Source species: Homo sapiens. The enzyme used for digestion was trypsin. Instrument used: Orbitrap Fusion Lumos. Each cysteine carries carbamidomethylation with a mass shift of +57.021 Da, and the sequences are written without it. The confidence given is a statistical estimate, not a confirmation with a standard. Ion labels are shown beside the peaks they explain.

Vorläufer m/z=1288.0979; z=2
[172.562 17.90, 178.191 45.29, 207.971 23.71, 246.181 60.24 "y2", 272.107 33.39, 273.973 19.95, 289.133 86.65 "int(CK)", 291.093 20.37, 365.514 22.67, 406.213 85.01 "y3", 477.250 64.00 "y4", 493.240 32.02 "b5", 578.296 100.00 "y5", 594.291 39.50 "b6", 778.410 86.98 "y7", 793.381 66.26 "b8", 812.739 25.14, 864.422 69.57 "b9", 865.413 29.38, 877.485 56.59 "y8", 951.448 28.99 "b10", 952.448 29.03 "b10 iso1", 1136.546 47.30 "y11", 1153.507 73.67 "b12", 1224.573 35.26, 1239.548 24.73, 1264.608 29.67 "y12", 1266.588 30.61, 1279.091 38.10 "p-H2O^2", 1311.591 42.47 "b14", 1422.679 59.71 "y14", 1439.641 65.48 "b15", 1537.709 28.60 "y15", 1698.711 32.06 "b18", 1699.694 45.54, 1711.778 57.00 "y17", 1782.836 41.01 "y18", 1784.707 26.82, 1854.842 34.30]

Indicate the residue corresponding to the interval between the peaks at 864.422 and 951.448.
The spacing comes out at 87.026. That corresponds to serine (S), residue mass 87.032.

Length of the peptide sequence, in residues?
26 residues.

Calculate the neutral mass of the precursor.
2574.181 Da. Working: subtract the proton mass 1.00728 from the m/z, then multiply by 2.

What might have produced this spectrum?
KGGSYTQAASSDSAQGSDVSLTACKV
Reliability: high

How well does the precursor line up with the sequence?
The mass error is -2.1 ppm, as the calculated m/z is 1288.1007.

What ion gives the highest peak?
You are looking at y5 at m/z 578.296, which corresponds to the last 5 residues (TACKV), charge 1+.

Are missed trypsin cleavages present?
2 found, after K1 and K25.

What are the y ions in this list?
y2, y3, y4, y5, y7, y8, y11, y12, y14, y15, y17 and y18.